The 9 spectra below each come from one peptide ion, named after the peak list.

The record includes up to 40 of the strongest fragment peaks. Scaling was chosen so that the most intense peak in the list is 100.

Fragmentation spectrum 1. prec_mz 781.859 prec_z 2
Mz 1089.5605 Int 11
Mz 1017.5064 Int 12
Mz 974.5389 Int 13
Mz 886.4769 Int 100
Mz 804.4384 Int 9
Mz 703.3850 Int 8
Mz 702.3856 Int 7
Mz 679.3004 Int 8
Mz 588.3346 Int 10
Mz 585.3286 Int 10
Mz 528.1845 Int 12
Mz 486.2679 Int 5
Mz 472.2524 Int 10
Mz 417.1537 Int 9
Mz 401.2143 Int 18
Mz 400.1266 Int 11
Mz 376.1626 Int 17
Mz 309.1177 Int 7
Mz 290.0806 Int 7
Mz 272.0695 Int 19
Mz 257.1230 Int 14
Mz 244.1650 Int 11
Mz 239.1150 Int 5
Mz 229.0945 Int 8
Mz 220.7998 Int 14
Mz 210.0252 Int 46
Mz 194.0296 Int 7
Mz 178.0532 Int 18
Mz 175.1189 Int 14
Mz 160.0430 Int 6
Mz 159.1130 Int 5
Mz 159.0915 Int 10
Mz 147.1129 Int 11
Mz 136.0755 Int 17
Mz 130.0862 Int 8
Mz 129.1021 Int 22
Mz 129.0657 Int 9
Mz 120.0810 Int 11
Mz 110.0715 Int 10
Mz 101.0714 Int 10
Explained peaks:
175.1189	y1
401.2143	y3
472.2524	y4
886.4769	y8
290.0806	b2
272.0695	b2-H2O
400.1266	b3-H2O
528.1845	b4-H2O
257.1230	int QQ
417.1537	int C[Carbamidomethyl]QQ
486.2679	int PGFLA
101.0714	Imm-Q
120.0810	Imm-F
Candidates, best first: {"EC[Carbamidomethyl]QQMPGFLAPER": "confident"}

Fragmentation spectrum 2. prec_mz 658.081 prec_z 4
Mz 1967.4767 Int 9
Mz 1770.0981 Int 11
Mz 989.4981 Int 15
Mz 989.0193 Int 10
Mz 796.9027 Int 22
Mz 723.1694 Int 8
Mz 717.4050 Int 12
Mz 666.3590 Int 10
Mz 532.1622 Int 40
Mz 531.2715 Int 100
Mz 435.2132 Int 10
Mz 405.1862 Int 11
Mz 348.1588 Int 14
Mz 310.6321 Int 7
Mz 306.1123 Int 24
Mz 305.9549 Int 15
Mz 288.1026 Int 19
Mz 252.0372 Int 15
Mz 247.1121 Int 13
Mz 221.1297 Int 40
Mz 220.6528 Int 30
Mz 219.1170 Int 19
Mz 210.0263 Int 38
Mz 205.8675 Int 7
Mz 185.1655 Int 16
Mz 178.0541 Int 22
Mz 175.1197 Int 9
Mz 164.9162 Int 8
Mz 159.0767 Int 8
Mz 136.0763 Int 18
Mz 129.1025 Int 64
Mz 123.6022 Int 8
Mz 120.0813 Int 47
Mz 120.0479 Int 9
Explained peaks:
175.1197	y1
531.2715	y5
796.9027	y14^2
989.0193	y18^2
159.0767	b2
306.1123	b3
405.1862	b4
288.1026	b3-H2O
348.1588	int TM[Oxidation]V
120.0813	Imm-F
Candidates, best first: {"GTM[Oxidation]VTFGDVLFDLDKSDLKPGAMR": "probable"}

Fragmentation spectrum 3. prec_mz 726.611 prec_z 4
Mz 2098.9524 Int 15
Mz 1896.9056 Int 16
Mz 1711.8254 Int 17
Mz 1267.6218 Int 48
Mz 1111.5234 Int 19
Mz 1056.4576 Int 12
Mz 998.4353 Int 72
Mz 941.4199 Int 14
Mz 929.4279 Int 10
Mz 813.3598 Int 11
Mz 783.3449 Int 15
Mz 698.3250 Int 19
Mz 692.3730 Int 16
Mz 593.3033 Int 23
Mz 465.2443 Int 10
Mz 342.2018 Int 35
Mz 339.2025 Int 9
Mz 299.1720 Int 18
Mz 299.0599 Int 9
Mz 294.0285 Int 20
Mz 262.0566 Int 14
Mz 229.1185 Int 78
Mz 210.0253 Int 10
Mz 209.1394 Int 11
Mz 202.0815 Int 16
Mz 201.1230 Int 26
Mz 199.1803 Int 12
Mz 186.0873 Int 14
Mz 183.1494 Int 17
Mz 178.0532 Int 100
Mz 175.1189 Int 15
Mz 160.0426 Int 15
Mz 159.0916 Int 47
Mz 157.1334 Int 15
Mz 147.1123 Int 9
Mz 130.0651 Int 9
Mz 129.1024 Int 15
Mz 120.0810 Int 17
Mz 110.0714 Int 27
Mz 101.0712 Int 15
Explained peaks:
175.1189	y1
1711.8254	y15
1896.9056	y17
2098.9524	y19
465.2443	b4
593.3033	b5
692.3730	b6
209.1394	a2
101.0712	Imm-Q
110.0714	Imm-H
Candidates, best first: {"HVEVQVLSDGQGNAIHLGDRDC[Carbamidomethyl]SLQR": "probable"}

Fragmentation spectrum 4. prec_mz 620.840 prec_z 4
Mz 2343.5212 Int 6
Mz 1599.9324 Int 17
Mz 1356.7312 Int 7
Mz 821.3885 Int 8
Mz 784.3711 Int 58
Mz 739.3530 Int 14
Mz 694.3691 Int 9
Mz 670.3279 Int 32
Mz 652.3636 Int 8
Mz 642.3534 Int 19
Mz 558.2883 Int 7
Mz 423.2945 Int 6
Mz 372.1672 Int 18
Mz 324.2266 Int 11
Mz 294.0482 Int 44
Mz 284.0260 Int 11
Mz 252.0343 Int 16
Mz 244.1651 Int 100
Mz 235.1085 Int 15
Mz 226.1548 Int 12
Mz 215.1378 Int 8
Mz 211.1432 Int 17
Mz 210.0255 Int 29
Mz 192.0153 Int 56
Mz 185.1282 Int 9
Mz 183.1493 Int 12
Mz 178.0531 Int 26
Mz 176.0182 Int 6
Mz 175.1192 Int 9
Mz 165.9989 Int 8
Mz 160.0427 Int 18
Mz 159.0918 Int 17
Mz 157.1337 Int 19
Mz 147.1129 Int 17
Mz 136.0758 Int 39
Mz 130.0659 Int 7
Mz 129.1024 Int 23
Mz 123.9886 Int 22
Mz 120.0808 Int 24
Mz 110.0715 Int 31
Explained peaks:
147.1129	y1
244.1651	y2
1599.9324	y15
235.1085	b2
372.1672	b3
670.3279	b7
784.3711	b8
652.3636	b13^2
129.1024	y1-H2O
226.1548	y2-H2O
183.1493	int PL-CO
211.1432	int PL
324.2266	int PLI
423.2945	int PLIV
110.0715	Imm-H
136.0758	Imm-Y
Candidates, best first: {"YAHLGGANPPLIVIHGNQVDAVPK": "probable"}

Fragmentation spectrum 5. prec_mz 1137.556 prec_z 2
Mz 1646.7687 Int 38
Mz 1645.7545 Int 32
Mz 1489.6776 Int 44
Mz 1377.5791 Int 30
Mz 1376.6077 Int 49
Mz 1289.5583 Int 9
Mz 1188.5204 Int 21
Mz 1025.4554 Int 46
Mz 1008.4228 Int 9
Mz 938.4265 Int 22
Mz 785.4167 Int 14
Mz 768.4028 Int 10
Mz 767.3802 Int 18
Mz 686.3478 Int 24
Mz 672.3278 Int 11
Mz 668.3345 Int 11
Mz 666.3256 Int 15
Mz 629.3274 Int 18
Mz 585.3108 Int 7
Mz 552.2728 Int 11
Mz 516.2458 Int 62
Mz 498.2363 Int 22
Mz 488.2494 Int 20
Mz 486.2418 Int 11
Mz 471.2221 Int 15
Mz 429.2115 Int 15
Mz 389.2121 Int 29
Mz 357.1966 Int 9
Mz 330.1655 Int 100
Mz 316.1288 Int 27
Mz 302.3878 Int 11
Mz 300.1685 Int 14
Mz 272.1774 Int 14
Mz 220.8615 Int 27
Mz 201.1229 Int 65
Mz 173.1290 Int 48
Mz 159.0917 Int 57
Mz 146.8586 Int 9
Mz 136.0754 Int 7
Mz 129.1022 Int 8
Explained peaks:
389.2121	y3
552.2728	y4
1025.4554	y9
1188.5204	y10
1289.5583	y11
1376.6077	y12
1489.6776	y13
1645.7545	y15
201.1229	b2
330.1655	b3
516.2458	b4
629.3274	b5
686.3478	b6
785.4167	b7
129.1022	y1-H2O
1008.4228	y9-NH3
498.2363	b4-H2O
668.3345	b6-H2O
173.1290	a2
488.2494	a4
300.1685	int WI
316.1288	int EW
429.2115	int LEW
136.0754	Imm-Y
159.0917	Imm-W
1646.7687	y15 isotope
Candidates, best first: {"SLEWIGVISTYNGNTSYNQK": "confident"}

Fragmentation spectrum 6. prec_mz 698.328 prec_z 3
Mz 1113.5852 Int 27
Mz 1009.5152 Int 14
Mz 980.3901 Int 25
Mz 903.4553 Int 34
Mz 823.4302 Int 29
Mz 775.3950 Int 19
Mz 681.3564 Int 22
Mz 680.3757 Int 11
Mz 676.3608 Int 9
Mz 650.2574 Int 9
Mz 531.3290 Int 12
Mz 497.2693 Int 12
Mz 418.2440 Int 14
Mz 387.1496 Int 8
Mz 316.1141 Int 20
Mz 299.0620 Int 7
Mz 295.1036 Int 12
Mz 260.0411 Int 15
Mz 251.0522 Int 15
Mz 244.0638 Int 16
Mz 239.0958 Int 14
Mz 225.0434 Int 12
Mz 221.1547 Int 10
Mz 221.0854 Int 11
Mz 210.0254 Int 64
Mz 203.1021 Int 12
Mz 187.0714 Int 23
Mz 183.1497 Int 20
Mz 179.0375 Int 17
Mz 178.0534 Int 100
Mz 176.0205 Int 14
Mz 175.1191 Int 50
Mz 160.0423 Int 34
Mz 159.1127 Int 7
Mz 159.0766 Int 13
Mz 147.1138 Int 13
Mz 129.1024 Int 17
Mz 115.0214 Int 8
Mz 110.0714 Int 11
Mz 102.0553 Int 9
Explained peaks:
175.1191	y1
418.2440	y4
531.3290	y5
775.3950	y7
903.4553	y9
1113.5852	y11
980.3901	b9
316.1141	int ADE
102.0553	Imm-E
110.0714	Imm-H
Candidates, best first: {"[Gln->pyro-Glu]-QGKEEC[Carbamidomethyl]HGAPLGADEIAATR": "probable"}

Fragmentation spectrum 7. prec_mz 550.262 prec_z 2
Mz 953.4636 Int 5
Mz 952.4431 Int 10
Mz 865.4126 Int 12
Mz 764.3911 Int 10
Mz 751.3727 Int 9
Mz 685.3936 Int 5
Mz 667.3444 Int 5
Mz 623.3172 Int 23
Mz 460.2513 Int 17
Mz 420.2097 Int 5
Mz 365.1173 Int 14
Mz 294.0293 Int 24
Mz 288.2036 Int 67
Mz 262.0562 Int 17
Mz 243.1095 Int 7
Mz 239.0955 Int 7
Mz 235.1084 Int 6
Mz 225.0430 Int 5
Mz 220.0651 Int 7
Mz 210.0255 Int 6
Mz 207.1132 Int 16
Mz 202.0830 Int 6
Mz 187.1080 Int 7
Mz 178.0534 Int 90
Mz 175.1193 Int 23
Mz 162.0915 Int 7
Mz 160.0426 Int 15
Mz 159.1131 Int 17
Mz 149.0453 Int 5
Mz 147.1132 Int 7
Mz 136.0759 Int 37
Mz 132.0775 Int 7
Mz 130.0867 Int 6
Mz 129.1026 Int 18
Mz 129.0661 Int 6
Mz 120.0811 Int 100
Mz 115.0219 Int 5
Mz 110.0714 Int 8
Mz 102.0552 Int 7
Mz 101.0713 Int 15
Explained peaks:
175.1193	y1
288.2036	y2
460.2513	y4
623.3172	y5
751.3727	y6
865.4126	y7
952.4431	y8
235.1084	b2
207.1132	a2
202.0830	int SN
243.1095	int NQ
101.0713	Imm-Q
120.0811	Imm-F
136.0759	Imm-Y
Candidates, best first: {"FSNQYGDIR": "confident"}

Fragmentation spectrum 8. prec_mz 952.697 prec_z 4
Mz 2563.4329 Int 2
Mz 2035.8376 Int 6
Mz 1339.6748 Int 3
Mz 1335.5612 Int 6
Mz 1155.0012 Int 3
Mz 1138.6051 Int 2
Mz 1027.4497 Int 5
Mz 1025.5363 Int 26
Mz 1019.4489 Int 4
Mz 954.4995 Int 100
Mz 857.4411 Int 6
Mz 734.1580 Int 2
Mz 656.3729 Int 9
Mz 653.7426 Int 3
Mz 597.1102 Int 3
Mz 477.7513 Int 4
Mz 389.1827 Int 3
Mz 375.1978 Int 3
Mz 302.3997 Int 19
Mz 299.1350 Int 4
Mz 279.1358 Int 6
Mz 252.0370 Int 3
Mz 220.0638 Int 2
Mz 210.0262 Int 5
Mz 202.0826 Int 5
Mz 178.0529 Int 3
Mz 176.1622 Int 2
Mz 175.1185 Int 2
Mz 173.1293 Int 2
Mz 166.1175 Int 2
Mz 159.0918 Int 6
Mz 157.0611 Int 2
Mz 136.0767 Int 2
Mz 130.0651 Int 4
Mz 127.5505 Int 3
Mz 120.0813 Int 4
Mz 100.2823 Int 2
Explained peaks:
175.1185	y1
375.1978	y3
656.3729	y6
857.4411	y8
954.4995	y9
477.7513	y9^2
1025.5363	y10
1138.6051	y11
1339.6748	y13
1027.4497	b18^2
1335.5612	b25^2
2035.8376	b18-H2O
1155.0012	b21-H2O^2
202.0826	int SN
299.1350	int PSN
120.0813	Imm-F
136.0767	Imm-Y
159.0918	Imm-W
Candidates, best first: {"FDGEEWFHSRPSAGDYATVSSAASNLAPSNPALAER": "probable"}

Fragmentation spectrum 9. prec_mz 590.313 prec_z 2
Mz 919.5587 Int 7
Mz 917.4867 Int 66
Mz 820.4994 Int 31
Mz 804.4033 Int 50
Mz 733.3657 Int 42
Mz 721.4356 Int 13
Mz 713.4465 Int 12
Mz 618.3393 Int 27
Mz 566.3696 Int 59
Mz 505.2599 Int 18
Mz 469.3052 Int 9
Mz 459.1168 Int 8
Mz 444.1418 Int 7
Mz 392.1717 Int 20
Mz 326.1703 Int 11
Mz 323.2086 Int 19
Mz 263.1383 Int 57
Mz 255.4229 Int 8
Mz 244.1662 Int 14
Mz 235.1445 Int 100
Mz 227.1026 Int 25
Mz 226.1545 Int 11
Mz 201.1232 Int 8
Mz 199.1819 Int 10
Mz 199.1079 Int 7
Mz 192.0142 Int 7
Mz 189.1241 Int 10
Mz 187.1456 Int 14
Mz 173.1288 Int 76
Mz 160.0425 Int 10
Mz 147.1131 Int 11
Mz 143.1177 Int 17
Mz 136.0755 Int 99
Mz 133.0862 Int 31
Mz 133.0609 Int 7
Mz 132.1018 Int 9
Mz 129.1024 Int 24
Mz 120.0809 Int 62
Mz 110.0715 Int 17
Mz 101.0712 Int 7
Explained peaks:
392.1717	y3
505.2599	y4
618.3393	y5
733.3657	y6
804.4033	y7
917.4867	y8
263.1383	b2
235.1445	a2
136.0755	Imm-Y
Candidates, best first: {"VYLADLLGC[Carbamidomethyl]R": "confident"}

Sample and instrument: Proteolysis: trypsin. Source instrument: Orbitrap Fusion. Charge deconvolution was applied to those fragments whose charge was readable.